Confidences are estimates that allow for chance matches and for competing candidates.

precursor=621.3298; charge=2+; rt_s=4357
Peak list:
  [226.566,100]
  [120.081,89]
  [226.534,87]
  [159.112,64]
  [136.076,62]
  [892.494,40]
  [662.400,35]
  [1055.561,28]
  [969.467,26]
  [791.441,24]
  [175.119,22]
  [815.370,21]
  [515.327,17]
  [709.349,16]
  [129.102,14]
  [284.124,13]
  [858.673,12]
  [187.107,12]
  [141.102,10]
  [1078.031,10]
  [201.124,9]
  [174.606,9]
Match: SVYTEFGLIGR [99%]
PTMs: none
Calculated mass: 1240.6452 Da
Backbone bonds with an ion: 6 of 10
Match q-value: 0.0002
Annotation: 175.119 y1+, 515.327 y5+, 662.400 y6+, 791.441 y7+, 892.494 y8+, 1055.561 y9+, 187.107 b2+, 159.112 a2+, 120.081 immonium F, 136.076 immonium Y

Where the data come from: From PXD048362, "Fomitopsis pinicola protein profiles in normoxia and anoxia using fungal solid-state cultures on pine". Derived from Fomitopsis pinicola. The protease here was trypsin. Which instrument? Orbitrap Exploris 480.